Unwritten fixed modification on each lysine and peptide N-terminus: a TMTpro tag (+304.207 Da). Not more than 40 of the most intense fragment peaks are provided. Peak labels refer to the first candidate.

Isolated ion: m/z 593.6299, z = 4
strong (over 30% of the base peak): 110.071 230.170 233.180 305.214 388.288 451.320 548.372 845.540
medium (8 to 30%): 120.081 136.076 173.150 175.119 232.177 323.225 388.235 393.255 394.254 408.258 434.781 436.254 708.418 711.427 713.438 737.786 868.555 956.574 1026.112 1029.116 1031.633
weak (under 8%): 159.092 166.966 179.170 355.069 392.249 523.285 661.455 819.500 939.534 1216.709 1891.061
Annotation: 305.214 cleaved tag; 408.258 a1; 434.781 b2 2+; 436.254 b1; 451.320 y1; 548.372 y2; 661.455 y3; 845.540 y5; 868.555 b2; 956.574 int. PEKPSL
Top hit: MKPEKPSLPK
Probability correct: 0.99
PTMs: only the fixed ones
Formula: C84[13C]28H191N17[15N]8O26S
Theoretical neutral mass: 2370.4815 Da
Intensity explained: 39%
Backbone bonds with an ion: 6 of 9
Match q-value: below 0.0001
From protein: Death-inducer obliterator 1 (DIDO1, Q9BTC0)
Taxon: Homo sapiens
Measured neutral mass: 2370.490 Da

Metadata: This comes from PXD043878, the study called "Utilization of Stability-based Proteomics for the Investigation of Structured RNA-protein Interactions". This one is from Homo sapiens. Experimental condition: strain: LNCaP; material: nuclear lysate. Digestion was done with trypsin. MS instrument: Orbitrap Exploris 480 | fragmentation: HCD.